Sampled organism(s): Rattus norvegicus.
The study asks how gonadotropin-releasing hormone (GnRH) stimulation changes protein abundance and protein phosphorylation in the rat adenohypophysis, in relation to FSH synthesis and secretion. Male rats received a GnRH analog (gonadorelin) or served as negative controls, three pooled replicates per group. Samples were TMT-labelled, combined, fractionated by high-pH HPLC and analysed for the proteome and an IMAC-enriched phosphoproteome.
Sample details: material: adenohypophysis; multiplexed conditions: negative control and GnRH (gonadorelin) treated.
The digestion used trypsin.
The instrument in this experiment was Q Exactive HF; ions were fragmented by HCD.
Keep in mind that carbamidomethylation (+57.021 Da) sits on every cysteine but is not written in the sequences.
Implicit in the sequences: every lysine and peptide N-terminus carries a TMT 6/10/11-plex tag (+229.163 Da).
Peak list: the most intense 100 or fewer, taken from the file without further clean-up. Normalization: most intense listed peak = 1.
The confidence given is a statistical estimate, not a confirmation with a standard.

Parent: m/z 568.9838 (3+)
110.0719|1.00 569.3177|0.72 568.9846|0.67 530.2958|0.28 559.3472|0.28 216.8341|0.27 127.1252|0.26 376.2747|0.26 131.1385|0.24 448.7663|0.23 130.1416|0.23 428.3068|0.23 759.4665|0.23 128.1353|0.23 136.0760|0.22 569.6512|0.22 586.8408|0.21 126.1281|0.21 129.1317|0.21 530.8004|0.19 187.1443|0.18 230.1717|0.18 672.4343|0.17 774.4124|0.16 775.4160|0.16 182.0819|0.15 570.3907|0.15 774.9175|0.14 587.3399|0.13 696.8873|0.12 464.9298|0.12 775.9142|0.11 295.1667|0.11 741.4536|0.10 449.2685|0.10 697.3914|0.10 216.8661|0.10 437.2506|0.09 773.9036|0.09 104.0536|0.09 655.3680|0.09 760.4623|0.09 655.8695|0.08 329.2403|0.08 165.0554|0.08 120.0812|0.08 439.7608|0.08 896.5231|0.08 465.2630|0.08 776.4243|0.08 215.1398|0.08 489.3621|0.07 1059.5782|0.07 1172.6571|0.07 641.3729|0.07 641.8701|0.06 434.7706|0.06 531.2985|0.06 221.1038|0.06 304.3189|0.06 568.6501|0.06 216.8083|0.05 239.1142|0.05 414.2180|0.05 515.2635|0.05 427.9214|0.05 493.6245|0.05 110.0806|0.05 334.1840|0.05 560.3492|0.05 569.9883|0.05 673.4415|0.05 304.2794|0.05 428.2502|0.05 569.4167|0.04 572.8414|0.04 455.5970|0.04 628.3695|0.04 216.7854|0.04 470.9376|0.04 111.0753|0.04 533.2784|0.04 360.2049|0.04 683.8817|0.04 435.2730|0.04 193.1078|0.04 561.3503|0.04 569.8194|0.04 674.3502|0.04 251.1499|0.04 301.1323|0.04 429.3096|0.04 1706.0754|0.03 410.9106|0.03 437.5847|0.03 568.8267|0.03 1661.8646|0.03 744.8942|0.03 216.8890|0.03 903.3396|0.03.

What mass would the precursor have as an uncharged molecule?
Result 1703.930 Da; calc: (m/z − 1.00728) × 3.

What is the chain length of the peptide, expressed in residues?
It has 12 residues.

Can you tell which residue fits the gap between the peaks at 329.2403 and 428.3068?
The gap amounts to 99.0665; the matching residue is valine (V) at residue mass 99.0684.

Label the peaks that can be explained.
104.05 [imm(M)]; 110.07 [imm(H)]; 111.08 [imm(H) isotope]; 126.13 [reporter ion]; 127.13 [reporter ion]; 128.14 [reporter ion]; 129.13 [reporter ion]; 130.14 [reporter ion]; 131.14 [reporter ion]; 136.08 [imm(Y)]; 182.08 [y_1]; 187.14 [internal TL-CO]; 215.14 [internal TL]; 221.10 [internal HT-H2O]; 230.17 [whole tag]; 239.11 [internal HT]; 251.15 [internal IH]; 295.17 [y_2]; 301.13 [internal HY]; 329.24 [b_1]; 414.22 [internal HYI]; 428.31 [b_2]; 429.31 [b_2 isotope]; 439.76 [b_6-H2O 2+]; 448.77 [b_6 2+]; 449.27 [b_6 2+ isotope]; 515.26 [y_4-H2O]; 530.30 [b_7 2+]; 530.80 [b_7 2+ isotope]; 531.30 [b_7 2+ 2nd isotope]; 533.28 [y_4]; 559.35 [b_3]; 560.35 [b_3 isotope]; 561.35 [b_3 2nd isotope]; 568.98 [prec 3+]; 569.32 [prec 3+ isotope]; 569.65 [prec 3+ 2nd isotope]; 569.99 [prec 3+ 3rd isotope]; 586.84 [b_8 2+]; 587.34 [b_8 2+ isotope]; 655.37 [b_9 2+]; 655.87 [b_9 2+ isotope]; 672.43 [b_4]; 673.44 [b_4 isotope]; 696.89 [b_10-H2O 2+]; 697.39 [b_10-H2O 2+ isotope]; 741.45 [b_5-H2O]; 759.47 [b_5]; 896.52 [b_6]; 1059.58 [b_7]; 1172.66 [b_8]

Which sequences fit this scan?
VVMLSHYIHTLY 99%